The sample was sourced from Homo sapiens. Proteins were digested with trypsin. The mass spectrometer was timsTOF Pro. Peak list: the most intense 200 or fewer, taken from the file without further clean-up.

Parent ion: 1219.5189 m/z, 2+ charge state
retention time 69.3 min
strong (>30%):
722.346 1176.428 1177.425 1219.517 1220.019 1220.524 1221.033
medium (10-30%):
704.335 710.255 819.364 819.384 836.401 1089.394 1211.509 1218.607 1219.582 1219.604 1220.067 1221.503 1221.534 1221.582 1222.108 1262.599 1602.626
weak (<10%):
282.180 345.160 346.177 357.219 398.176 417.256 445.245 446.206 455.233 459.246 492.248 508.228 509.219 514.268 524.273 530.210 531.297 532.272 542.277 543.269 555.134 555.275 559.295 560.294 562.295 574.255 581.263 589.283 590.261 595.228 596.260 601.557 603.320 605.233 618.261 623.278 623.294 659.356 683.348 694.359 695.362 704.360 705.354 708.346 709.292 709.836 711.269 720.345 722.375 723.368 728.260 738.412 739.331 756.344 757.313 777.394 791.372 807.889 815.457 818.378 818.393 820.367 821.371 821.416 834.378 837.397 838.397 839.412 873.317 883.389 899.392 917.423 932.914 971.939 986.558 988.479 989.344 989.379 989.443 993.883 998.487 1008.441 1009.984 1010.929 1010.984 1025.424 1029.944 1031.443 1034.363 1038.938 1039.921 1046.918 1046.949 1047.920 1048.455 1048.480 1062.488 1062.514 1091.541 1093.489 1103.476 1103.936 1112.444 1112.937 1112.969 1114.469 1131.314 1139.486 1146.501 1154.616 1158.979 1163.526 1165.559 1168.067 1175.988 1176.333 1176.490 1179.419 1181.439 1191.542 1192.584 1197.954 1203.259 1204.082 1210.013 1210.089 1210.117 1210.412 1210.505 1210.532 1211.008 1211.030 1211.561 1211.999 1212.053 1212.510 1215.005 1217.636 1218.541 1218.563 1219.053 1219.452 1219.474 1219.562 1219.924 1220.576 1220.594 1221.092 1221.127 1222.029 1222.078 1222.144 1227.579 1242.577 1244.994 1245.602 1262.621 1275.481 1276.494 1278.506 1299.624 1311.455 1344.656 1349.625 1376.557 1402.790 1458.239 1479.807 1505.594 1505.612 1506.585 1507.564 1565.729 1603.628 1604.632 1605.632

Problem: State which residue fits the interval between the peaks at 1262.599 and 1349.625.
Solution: The gap is 87.026, which matches serine (S), residue mass 87.032.

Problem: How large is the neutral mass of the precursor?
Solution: That works out to 2437.023 Da: (m/z − 1.00728) × 2.

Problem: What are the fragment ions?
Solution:
m/z 595.228: y4
m/z 710.255: y5 +D
m/z 873.317: y6 +Y
m/z 1089.394: y8 +TD
m/z 1176.428: y9 +S
m/z 1275.481: y10 +V
m/z 1376.557: y11 +T
m/z 1505.594: y12 +E
m/z 1602.626: y13 +P
m/z 1046.918: y17++
m/z 1112.444: y18++ +M
m/z 346.177: b3 +TIM
m/z 445.245: b4 +V
m/z 559.295: b5 +N
m/z 722.346: b6 +Y
m/z 836.401: b7 +N
m/z 1062.488: b9 +PE
m/z 1163.526: b10 +T
m/z 1262.599: b11 +V
m/z 1349.625: b12 +S
m/z 1565.729: b14 +TD
m/z 1103.936: y18-NH3++
m/z 704.335: b6-H2O
m/z 818.393: b7-H2O
m/z 819.364: b7-NH3
m/z 1146.501: b10-NH3
m/z 694.359: a6
m/z 1210.505: parent-H2O++
m/z 1219.517: parent++
m/z 560.294: b5 M+1
m/z 820.367: b7-NH3 M+1
m/z 821.371: b7-NH3 M+2
m/z 837.397: b7 M+1
m/z 1112.937: y18++ M+1
m/z 1177.425: y9 M+1
m/z 1211.008: parent-H2O++ M+1
m/z 1276.494: y10 M+1
m/z 1506.585: y12 M+1
m/z 1603.628: y13 M+1
m/z 1604.632: y13 M+2
m/z 1605.632: y13 M+3

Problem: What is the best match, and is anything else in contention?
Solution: TIMVNYNPETVSTDYDMC[Propionamide]DR, probability 0.99

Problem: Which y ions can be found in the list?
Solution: y4, y5, y6, y8, y9, y10, y11, y12, y13, y17 and y18.

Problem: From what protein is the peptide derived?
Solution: Multifunctional protein CAD (CAD, P27708), residues 969 to 988.

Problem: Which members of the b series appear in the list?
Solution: b3, b4, b5, b6, b7, b9, b10, b11, b12 and b14.